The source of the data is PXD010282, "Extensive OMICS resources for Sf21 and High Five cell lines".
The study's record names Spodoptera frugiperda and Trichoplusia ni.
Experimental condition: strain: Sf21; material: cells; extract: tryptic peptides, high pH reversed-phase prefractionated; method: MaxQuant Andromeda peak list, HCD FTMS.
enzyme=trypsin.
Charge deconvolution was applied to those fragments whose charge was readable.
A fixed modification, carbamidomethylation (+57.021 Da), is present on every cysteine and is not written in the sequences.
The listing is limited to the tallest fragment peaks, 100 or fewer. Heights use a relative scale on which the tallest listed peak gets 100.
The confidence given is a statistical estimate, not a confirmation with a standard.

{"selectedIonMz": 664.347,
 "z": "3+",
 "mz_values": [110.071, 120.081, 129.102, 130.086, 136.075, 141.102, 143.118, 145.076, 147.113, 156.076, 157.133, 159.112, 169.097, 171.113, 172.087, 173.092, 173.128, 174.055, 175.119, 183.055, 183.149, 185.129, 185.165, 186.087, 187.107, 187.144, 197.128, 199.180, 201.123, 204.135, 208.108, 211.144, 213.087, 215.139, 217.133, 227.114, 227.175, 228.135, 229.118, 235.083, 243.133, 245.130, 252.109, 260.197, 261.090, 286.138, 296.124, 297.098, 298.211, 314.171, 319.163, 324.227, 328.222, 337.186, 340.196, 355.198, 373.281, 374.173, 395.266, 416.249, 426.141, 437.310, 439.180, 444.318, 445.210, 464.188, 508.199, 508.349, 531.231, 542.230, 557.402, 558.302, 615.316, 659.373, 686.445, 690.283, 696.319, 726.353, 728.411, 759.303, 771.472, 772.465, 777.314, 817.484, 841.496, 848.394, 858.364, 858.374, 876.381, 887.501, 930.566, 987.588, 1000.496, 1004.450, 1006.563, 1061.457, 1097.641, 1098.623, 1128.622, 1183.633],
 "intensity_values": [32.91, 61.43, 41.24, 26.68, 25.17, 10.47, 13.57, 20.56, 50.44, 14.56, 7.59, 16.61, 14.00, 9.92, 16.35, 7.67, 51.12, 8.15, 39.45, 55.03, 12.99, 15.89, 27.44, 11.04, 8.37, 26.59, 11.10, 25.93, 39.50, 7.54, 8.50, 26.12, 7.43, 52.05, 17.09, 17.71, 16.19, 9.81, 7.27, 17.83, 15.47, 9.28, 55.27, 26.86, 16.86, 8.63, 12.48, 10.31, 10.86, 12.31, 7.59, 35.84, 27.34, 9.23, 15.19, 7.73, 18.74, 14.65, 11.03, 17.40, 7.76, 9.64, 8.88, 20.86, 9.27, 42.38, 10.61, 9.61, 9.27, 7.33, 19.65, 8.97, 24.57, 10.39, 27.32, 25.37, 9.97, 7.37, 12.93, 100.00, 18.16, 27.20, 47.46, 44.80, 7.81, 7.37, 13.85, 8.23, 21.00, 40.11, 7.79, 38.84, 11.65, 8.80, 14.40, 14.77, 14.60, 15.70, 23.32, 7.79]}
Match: NHPDPESVQGLMELALLK
Certainty: very strong, 99%
Modified residues: none | Chemical formula: C87H143N23O28S | Share of listed intensity explained: 41% | Backbone bonds with an ion: 14 of 17 | Measured neutral mass: 1990.019 Da | Order taken from the database: N1-H2, P3-D4, P5-E6
Peaks accounted for: 147.113 -> y1; 260.197 -> y2; 373.281 -> y3; 187.144 -> y3++; 444.318 -> y4; 557.402 -> y5; 686.445 -> y6; 817.484 -> y7; 930.566 -> y8; 987.588 -> y9; 252.109 -> b2; 464.188 -> b4; 690.283 -> b6; 777.314 -> b7; 876.381 -> b8; 1004.450 -> b9; 1061.457 -> b10; 531.231 -> b10++; 129.102 -> y1-H2O; 130.086 -> y1-NH3; 1097.641 -> y10-H2O; 1098.623 -> y10-NH3; 235.083 -> b2-NH3; 759.303 -> b7-H2O; 858.374 -> b8-H2O; 848.394 -> a8; 298.211 -> int(LAL); 314.171 -> int(ELA); 374.173 -> int(LME); 439.180 -> int(PDPE); 445.210 -> int(MELA); 110.071 -> immonium H